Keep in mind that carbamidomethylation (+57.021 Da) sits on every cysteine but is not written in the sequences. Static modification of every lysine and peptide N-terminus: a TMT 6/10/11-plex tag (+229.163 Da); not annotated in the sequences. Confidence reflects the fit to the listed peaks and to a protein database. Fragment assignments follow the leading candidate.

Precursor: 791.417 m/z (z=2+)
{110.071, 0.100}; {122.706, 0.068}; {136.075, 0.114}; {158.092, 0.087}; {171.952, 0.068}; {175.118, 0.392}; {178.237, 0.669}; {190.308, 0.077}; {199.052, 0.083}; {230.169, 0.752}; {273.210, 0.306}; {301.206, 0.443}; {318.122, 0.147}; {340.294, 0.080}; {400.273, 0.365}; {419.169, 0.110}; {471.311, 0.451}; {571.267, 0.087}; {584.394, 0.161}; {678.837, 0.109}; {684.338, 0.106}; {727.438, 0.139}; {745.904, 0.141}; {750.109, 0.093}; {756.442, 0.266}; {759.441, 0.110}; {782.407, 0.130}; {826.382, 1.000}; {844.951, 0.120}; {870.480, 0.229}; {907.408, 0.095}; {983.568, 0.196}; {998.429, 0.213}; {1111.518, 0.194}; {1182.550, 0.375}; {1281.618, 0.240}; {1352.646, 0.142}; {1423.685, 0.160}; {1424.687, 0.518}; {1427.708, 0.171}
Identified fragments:
  175.118 y1+
  826.382 y7+
  998.429 y9+
  1111.518 y10+
  1182.550 y11+
  1281.618 y12+
  301.206 b1+
  400.273 b2+
  471.311 b3+
  584.394 b4+
  756.442 b6+
  870.480 b8+
  983.568 b9+
  158.092 y1-NH3+
  318.122 y2-NH3+
  419.169 y3-NH3+
  273.210 a1+
  782.407 p-H2O++
  136.075 imm. Y
  230.169 intact tag
Candidate: AVALGDGGLYTCR (prob. 99%)
Mods: only the fixed ones; Formula: C65[13C]4H113N18[15N]O21S; Cleavages seen: 8 of 12; Protein's organism: Felis catus; Precursor neutral mass: 1580.819 Da

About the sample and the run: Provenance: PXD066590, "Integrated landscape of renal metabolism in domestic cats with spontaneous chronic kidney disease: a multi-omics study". The biological source of the sample is Felis catus. The proteins were cleaved with trypsin. Mass spectrometer: Orbitrap Fusion Lumos.